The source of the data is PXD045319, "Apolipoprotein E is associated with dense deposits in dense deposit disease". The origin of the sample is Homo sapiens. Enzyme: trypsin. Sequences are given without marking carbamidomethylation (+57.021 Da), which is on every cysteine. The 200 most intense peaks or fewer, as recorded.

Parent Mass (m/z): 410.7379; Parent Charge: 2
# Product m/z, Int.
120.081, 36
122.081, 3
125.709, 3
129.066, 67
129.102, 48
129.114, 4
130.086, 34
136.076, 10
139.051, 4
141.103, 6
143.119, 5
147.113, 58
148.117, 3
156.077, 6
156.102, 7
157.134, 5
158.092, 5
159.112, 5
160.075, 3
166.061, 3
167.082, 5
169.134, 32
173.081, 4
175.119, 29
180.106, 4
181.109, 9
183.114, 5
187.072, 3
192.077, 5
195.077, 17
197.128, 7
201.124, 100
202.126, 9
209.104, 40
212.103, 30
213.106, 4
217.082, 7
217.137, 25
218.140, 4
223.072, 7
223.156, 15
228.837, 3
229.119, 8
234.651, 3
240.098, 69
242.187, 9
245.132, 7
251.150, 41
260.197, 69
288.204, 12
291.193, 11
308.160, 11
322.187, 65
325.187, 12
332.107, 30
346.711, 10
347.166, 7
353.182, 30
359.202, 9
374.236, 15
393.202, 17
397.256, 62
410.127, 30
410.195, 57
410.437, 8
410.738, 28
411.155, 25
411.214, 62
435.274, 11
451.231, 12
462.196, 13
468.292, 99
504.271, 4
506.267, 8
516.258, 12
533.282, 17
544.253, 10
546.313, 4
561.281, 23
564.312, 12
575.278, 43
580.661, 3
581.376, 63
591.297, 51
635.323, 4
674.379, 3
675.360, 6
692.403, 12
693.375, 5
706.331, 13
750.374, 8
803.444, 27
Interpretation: [-17.0265]-QQLAHLK
Est. probability: 0.99
Modified residues: cyclisation to pyroglutamate on the N-terminus; Molecular formula: C37H61N11O10; Monoisotopic mass: 819.4603 Da; Mass error: +1.2 ppm; Protein: Nestin (NES, P48681); Position in protein: 286-292; Species: Homo sapiens; Neutral mass: 819.461 Da; Order taken from the database: Q1-Q2
Fragment assignments: 147.113 is y1 +K | 260.197 is y2 +L | 397.256 is y3 +H | 468.292 is y4 +A | 234.651 is y4²⁺ | 581.376 is y5 +L | 291.193 is y5²⁺ | 240.098 is b2 +[-17.0265]-QQ | 353.182 is b3 +L | 561.281 is b5 +AH | 129.102 is y1-H2O | 130.086 is y1-NH3 | 242.187 is y2-H2O | 692.403 is y6-NH3 | 346.711 is y6-NH3²⁺ | 223.072 is b2-NH3 | 544.253 is b5-NH3 | 212.103 is a2 | 325.187 is a3 | 533.282 is a5 | 410.738 is p²⁺ | 322.187 is internal LAH | 435.274 is internal LAHL | 148.117 is y1 13C | 213.106 is a2 13C